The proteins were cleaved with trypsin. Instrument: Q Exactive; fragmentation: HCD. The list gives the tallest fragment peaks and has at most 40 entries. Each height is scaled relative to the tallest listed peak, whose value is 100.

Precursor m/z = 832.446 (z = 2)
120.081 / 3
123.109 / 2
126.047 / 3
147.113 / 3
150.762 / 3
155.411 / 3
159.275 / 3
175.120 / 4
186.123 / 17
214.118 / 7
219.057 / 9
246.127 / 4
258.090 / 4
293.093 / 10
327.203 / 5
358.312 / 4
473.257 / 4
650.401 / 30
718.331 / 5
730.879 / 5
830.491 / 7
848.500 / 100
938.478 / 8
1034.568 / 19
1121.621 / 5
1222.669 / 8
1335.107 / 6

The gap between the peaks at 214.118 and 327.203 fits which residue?
It works out to 113.085, which fits leucine or isoleucine (L/I) (residue mass 113.084).

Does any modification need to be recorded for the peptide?
The answer is no.

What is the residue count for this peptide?
15 residues.

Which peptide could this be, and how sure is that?
NVLDTSWPTPPPALR (secure, 99%)

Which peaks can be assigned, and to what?
848.500 y8, 650.401 y6, 1034.568 y9, 186.123 a2, 1222.669 y11, 214.118 b2, 830.491 y8-H2O, 1121.621 y10, 327.203 b3, 175.120 y1

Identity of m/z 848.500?
Identity of m/z 848.500: y8 - the last 8 residues (PTPPPALR), charge 1+.

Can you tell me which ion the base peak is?
Ion: y8. m/z: 848.500. Corresponds to the last 8 residues (PTPPPALR), charge 1+.

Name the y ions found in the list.
y1, y6, y8, y9, y10 and y11.